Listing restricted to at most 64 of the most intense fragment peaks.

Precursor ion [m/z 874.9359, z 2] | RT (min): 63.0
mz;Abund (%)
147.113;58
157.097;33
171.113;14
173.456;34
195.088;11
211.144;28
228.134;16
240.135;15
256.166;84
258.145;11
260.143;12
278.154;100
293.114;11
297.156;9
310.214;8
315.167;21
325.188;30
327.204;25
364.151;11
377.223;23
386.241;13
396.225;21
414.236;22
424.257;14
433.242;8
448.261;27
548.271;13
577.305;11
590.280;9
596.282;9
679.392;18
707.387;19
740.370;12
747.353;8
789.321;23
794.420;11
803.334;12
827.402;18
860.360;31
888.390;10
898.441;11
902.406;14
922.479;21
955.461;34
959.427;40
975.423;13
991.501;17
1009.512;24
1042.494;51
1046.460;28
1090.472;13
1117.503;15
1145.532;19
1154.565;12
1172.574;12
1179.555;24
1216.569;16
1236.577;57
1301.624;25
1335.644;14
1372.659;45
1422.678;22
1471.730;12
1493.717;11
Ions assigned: 147.11 y1, 157.10 b2, 171.11 internal VA, 195.09 internal GH, 240.14 internal VAS-H2O, 256.17 b3, 258.15 internal VAS, 260.14 y2-H2O, 278.15 y2, 293.11 internal YE, 315.17 internal ASVG, 327.20 b4, 364.15 internal YEA, 377.22 y3, 386.24 a5, 396.23 b5-H2O, 414.24 b5, 448.26 y4, 577.31 y5, 590.28 y11++, 679.39 a8, 707.39 b8, 740.37 y6, 747.35 y15++, 794.42 b9, 827.40 y7, 898.44 y8, 922.48 b11, 955.46 y9, 991.50 b12-H2O, 1009.51 b12, 1042.49 y10, 1154.57 b13-H2O, 1172.57 b13, 1179.56 y11, 1236.58 y12, 1301.62 b14, 1335.64 y13, 1372.66 b15, 1422.68 y14, 1471.73 b16, 1493.72 y15
Ranked matches: {"GVVASVGHSGASYEAVMK": 0.99}
Formula: C75H121N21O25S | Theoretical neutral mass: 1747.8563 Da | Precursor error: +0.5 ppm | Bond coverage: 16 of 17 | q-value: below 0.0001 | Organism: Fusobacterium nucleatum | Measured neutral mass: 1747.857 Da | Order not shown by the fragments: G1-V2

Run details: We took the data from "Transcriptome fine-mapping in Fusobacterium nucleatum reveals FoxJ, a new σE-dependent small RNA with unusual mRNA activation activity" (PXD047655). The origin of the sample is Fusobacterium nucleatum subsp. nucleatum ATCC 23726. Cleaved with trypsin. Run on Orbitrap Fusion, fragmented with HCD.